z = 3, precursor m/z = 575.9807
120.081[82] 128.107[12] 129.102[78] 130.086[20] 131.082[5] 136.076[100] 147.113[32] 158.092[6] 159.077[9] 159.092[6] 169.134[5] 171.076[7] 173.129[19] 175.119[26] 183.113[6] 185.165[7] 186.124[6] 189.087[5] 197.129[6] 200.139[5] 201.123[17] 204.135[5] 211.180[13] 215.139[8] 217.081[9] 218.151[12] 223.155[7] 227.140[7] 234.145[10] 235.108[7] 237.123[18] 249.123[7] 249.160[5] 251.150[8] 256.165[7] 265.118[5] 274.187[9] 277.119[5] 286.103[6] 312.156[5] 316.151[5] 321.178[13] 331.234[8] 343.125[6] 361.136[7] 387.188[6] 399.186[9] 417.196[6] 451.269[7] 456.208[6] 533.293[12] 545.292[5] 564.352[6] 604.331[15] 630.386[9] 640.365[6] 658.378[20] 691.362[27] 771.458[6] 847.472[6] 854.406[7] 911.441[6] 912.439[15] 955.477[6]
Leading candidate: KLSESLITYSASDLAK, 0.99
Mods: none
Molecular formula: C76H128N18O27
Matched intensity: 50%
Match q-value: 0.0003
Order not shown by the fragments: K1-S5, T8-Y9, S12-D13
Labelled peaks: 147.113 -> y1 | 218.151 -> y2 | 331.234 -> y3 | 533.293 -> y5 | 604.331 -> y6 | 691.362 -> y7 | 955.477 -> y9 | 545.292 -> b5 | 658.378 -> b6 | 771.458 -> b7 | 129.102 -> y1-H2O | 130.086 -> y1-NH3 | 200.139 -> y2-H2O | 201.123 -> y2-NH3 | 640.365 -> b6-H2O | 321.178 -> b6-NH3(2+) | 630.386 -> a6 | 316.151 -> internal-SDL | 361.136 -> internal-SASD | 387.188 -> internal-ASDL | 417.196 -> internal-LSES | 136.076 -> Imm-Y

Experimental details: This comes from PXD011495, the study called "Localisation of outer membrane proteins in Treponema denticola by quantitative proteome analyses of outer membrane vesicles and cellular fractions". organism=Treponema denticola ATCC 35405. Experimental condition: strain: ATCC 35405. The digestion used trypsin. Analysis was carried out on Q Exactive.